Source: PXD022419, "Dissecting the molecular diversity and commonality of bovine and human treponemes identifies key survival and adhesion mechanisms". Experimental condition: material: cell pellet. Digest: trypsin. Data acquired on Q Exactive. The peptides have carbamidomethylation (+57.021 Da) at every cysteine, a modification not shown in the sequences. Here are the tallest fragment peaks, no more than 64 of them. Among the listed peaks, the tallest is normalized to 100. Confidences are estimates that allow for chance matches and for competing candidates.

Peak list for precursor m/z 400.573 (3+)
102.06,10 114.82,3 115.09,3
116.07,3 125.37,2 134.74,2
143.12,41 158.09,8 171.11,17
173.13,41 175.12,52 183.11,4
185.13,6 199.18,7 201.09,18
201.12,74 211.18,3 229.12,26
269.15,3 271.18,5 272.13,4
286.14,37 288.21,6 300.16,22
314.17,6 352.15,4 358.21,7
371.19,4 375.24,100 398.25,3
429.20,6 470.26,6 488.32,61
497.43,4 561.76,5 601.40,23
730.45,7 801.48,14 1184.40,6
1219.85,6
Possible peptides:
1. AVDLAELISIR (99%)
PTMs: none; Chemical formula: C53H94N14O17; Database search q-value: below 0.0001; Order not shown by the fragments: A1-V2
Peak identities: {"y_1": 175.12, "y_2": 288.21, "y_3": 375.24, "y_4": 488.32, "y_5": 601.40, "y_6": 730.45, "y_7": 801.48, "b_2": 171.11, "b_3": 286.14, "b_5": 470.26, "y_1-17": 158.09, "y_2-17": 271.18, "y_3-17": 358.21, "a_2": 143.12, "internal IS-28": 173.13, "internal IS-18": 183.11, "internal LA": 185.13, "internal AE": 201.09, "internal IS": 201.12, "internal DL": 229.12, "internal DLA": 300.16, "internal LAE": 314.17, "internal DLAE": 429.20, "imm E": 102.06}